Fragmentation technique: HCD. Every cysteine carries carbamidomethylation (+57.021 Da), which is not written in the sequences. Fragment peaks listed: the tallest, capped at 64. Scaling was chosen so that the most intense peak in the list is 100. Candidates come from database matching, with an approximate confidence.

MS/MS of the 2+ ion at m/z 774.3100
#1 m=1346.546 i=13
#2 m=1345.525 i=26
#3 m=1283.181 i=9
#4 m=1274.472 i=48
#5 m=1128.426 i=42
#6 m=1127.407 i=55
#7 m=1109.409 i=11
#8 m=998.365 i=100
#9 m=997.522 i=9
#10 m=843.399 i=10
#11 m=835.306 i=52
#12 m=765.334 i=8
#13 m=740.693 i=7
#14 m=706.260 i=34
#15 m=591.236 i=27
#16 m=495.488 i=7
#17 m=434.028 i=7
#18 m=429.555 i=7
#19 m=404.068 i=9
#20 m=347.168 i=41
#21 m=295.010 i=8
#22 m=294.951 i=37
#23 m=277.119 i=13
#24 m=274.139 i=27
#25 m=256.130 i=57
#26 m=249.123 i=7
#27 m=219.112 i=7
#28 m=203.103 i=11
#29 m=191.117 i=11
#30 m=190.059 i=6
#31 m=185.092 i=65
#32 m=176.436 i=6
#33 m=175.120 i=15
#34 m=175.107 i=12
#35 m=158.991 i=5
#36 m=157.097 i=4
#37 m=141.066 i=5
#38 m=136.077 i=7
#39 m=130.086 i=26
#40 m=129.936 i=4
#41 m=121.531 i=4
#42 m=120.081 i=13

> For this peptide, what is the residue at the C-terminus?
Arginine, written R.

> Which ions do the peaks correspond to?
y1 +R 175.120 | y3 +GD 347.168 | y5 +ED 591.236 | y6 +D 706.260 | y7 +E 835.306 | y8 +Y 998.365 | y9 +E 1127.407 | y10 +F 1274.472 | y11 +A 1345.525 | b2 +TT 203.103 | b3 +A 274.139 | y9-H2O 1109.409 | b2-H2O 185.092 | b3-H2O 256.130 | a2 175.107 | int AF-CO 191.117 | int AF 219.112 | int FE-CO 249.123 | int FE 277.119 | imm. F 120.081 | imm. Y 136.077

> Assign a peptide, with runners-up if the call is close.
* TTAFEYEDEDGDR, probability 0.99